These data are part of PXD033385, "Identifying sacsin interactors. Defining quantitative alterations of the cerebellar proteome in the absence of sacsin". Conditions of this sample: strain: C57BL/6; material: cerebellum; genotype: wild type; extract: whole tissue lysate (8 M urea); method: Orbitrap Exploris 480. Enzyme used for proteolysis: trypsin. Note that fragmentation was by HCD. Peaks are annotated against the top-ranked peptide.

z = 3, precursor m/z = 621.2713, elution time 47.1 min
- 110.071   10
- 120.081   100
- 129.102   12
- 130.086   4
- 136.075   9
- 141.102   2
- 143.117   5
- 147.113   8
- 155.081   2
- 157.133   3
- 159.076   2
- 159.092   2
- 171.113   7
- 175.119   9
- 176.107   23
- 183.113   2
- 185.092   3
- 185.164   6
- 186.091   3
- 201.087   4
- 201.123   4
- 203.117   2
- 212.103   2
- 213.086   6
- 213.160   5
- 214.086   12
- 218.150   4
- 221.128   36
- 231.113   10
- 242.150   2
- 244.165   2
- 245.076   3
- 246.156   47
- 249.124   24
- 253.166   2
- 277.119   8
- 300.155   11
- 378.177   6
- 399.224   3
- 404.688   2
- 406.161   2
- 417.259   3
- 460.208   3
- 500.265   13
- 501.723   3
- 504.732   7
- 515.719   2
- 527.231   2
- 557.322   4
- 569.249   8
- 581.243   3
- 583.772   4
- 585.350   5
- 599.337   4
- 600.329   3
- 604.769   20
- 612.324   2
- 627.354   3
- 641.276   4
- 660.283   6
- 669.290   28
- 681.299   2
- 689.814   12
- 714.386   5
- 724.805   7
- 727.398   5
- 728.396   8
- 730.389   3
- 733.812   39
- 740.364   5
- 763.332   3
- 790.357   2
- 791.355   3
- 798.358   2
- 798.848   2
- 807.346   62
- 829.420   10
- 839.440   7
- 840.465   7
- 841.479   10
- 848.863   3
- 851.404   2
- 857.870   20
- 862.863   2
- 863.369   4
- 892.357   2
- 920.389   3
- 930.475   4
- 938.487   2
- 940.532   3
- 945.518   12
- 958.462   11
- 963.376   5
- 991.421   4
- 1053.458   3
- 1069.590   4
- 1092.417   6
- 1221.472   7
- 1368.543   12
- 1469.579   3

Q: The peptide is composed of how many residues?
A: Number of residues: 16.

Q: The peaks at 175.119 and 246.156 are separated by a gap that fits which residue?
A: A gap of 71.037 fits alanine (A), residue mass 71.037.

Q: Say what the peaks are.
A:
175.119 y1
246.156 y2
404.688 y7 2+
504.732 y9 2+
569.249 y10 2+
604.769 y11 2+
669.290 y12 2+
733.812 y13 2+
807.346 y14 2+
857.870 y15 2+
249.124 b2
790.357 y7-H2O
920.389 y8-NH3
460.208 y8-H2O 2+
991.421 y9-NH3
660.283 y12-H2O 2+
724.805 y13-H2O 2+
848.863 y15-H2O 2+
231.113 b2-H2O
378.177 b3-H2O
221.128 a2
201.087 EA internal
277.119 FE internal
406.161 FEE internal
120.081 F immonium

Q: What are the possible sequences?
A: FTFEEAEAECTSRDAR
Estimated probability: 0.99

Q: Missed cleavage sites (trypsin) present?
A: Missed after R13; count 1.

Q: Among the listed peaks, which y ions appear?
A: y1, y2, y7, y9, y10, y11, y12, y13, y14 and y15.

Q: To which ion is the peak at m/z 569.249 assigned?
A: Assignment for m/z 569.249: y10 2+, i.e. the last 10 residues (EAECTSRDAR), charge 2+.